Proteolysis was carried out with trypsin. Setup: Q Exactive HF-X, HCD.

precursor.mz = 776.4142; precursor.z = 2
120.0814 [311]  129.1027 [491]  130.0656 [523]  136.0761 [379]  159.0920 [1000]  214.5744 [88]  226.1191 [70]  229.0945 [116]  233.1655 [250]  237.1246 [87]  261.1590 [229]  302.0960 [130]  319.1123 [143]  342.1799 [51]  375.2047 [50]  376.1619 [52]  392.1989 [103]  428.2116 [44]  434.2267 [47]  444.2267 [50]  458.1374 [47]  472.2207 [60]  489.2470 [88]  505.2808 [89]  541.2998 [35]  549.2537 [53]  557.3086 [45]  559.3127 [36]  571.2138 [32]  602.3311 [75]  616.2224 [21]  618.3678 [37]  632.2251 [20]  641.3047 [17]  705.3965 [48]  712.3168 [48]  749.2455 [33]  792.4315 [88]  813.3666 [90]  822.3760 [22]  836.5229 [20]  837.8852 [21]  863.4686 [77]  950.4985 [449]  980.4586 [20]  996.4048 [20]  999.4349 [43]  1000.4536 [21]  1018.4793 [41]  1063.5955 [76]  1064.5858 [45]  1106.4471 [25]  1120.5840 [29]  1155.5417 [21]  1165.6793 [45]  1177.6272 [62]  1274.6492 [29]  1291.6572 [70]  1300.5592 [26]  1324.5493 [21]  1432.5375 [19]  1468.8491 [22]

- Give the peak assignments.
  392.1989 (y3 +MNK), 505.2808 (y4 +L), 618.3678 (y5 +L), 705.3965 (y6 +S), 792.4315 (y7 +S), 863.4686 (y8 +A), 950.4985 (y9 +S), 1063.5955 (y10 +I), 1177.6272 (y11 +N), 261.1590 (b2 +LF), 375.2047 (b3 +N), 489.2470 (b4 +N), 602.3311 (b5 +I), 129.1027 (y1-H2O), 472.2207 (b4-NH3), 1274.6492 (b12-NH3), 233.1655 (a2), 342.1799 (int NNI), 376.1619 (int FNN), 120.0814 (immonium F)

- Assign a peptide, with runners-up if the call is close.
  LFNNISASSLLMNK - very high

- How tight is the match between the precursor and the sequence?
  The calculated m/z equals 776.4136; accordingly, the error equals +0.8 ppm.

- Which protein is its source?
  Kelch domain-containing protein, putative (PF3D7_1468100, Q8IKF6), residues 360 to 373.